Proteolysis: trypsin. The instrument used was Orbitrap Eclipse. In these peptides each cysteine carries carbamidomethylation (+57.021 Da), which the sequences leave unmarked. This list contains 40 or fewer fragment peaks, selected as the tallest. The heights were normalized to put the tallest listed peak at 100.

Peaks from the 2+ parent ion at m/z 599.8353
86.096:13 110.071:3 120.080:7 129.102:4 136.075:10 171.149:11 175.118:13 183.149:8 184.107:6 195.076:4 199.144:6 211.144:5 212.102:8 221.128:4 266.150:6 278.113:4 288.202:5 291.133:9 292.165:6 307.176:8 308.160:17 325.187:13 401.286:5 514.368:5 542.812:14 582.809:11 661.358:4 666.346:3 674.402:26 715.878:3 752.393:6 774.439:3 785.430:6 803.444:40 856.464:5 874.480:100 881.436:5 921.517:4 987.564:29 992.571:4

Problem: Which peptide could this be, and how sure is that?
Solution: NPLAECLLIR
Conf.: high

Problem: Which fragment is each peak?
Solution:
* 874.48 = y7
* 803.44 = y6
* 987.56 = y8
* 674.40 = y5
* 308.16 = b3-NH3
* 542.81 = y9²⁺
* 325.19 = b3
* 175.12 = y1
* 86.10 = immonium L/I
* 183.15 = int. PL-CO
* 212.10 = b2
* 307.18 = b3-H2O
* 785.43 = y6-H2O
* 184.11 = a2
* 856.46 = y7-H2O
* 401.29 = y3
* 514.37 = y4
* 211.14 = int. PL
* 288.20 = y2
* 195.08 = b2-NH3

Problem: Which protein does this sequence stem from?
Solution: Coatomer subunit gamma (TGME49_273370, A0A125YNC3), residues 242 to 251.